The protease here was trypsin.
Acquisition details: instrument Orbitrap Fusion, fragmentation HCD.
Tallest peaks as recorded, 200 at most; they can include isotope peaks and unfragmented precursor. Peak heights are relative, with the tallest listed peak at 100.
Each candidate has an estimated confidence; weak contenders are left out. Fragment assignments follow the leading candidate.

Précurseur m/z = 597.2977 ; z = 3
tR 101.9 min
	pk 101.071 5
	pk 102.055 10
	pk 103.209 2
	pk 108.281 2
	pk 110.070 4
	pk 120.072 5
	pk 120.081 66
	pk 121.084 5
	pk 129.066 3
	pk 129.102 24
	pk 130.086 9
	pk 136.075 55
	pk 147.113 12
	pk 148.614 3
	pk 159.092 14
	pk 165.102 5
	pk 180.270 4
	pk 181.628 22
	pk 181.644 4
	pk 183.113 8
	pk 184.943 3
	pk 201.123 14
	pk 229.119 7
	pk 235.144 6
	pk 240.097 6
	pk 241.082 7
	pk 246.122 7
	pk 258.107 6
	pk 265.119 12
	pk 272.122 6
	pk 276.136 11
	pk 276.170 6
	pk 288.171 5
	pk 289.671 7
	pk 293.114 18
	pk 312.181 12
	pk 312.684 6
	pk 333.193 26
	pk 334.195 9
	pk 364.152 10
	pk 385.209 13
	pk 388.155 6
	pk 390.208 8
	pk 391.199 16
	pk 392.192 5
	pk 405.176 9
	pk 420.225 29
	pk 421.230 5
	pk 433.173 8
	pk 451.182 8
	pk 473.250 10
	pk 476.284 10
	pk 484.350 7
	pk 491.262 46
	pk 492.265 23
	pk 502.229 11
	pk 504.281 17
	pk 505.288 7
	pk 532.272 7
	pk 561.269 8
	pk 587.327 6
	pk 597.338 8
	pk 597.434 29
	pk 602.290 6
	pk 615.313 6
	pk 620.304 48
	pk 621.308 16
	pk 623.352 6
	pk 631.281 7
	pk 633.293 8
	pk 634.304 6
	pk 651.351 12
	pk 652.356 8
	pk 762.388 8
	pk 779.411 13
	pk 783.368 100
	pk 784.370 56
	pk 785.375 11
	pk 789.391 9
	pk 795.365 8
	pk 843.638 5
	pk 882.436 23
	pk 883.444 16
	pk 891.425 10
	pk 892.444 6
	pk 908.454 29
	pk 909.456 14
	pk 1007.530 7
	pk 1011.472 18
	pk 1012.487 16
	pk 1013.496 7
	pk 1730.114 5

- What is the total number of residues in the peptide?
  Peptide length = 14 residues.

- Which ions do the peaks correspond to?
  immonium Q at 101.071; immonium E at 102.055; immonium F at 120.081; immonium F M+1 at 121.084; y1-H2O at 129.102; y1-NH3 at 130.086; immonium Y at 136.075; y1 at 147.113; immonium W at 159.092; DI-CO internal at 201.123; DI internal at 229.119; QE-H2O internal at 240.097; QE internal at 258.107; YE-CO internal at 265.119; FQ internal at 276.136; b2 at 276.170; YE internal at 293.114; y2 at 333.193; y2 M+1 at 334.195; YEA internal at 364.152; b6++ at 390.208; b3 at 391.199; y6++ at 392.192; FQE internal at 405.176; y3 at 420.225; y3 M+1 at 421.230; YEAS internal at 451.182; y4-H2O at 473.250; a4 at 476.284; y4 at 491.262; y4 M+1 at 492.265; b4 at 504.281; b4 M+1 at 505.288; y9-H2O++ at 561.269; y5-H2O at 602.290; y5 at 620.304; y5 M+1 at 621.308; a5 at 623.352; b5 at 651.351; b5 M+1 at 652.356; b6-NH3 at 762.388; b6 at 779.411; y6 at 783.368; y6 M+1 at 784.370; y6 M+2 at 785.375; y7 at 882.436; y7 M+1 at 883.444; b7-NH3 at 891.425; b7 at 908.454; b7 M+1 at 909.456; b8 at 1007.530; y8 at 1011.472

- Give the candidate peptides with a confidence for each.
  FKDIFQEVYEASWK (confident)

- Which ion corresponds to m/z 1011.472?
  You are looking at y8 at m/z 1011.472, which corresponds to the last 8 residues (EVYEASWK), charge 1+.

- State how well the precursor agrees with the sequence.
  Error -0.6 ppm vs. calculated m/z 597.2980.

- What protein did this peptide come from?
  Cytosolic isocitrate dehydrogenase [NADP] (CICDH, Q9SRZ6), residues 223 to 236.

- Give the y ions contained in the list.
  y1, y2, y3, y4, y5, y6, y7 and y8.